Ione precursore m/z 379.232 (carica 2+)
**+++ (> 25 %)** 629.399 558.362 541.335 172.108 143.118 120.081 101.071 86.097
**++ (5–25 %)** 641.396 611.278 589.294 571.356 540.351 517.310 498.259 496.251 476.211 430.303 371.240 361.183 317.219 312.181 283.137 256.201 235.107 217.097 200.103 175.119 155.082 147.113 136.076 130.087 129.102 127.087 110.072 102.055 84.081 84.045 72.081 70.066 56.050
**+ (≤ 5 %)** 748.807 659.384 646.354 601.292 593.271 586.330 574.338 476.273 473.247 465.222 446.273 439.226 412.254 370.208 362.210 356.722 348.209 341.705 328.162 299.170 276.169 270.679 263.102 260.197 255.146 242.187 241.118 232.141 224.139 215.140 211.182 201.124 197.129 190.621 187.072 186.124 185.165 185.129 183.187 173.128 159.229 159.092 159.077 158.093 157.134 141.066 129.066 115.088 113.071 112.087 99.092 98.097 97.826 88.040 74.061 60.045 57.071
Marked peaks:
imm Q-NH3	84.045
imm K-NH3	84.081
imm L/I	86.097
a1	101.071
b1	129.066
y1-H2O	129.102
y1-NH3	130.087
y1	147.113
a2	172.108
b2	200.103
y2-H2O	242.187
y2	260.197
int. QLG	299.170
y3	317.219
b3	328.162
int. AQLG	370.208
int. QLGL	412.254
y4	430.303
y5-NH3	541.335
y5	558.362
y6	629.399
Suggested sequence: [Carbamidomethyl]-AAQLGLK (fairly confident, 85%) or other (doubtful, 15%)
Formula: C33H60N10O10
Theoretical neutral mass: 756.4494 Da
Protein match: Dihydrolipoyl dehydrogenase (lpdG, Q9I3D1)
Location: 23-29
Order taken from the database: none

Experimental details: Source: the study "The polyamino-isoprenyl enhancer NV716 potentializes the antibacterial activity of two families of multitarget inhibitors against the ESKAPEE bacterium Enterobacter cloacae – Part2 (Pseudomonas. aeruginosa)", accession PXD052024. Sample species: Pseudomonas aeruginosa BWHPSA046. Recorded for this sample: strain: PAO1; material: total cell lysate; extract: streptavidin enrichment of desthiobiotin-clicked proteins. The protease here was trypsin. Instrument for these spectra: Q Exactive Plus. Note that fragments of known charge are reported as if singly charged.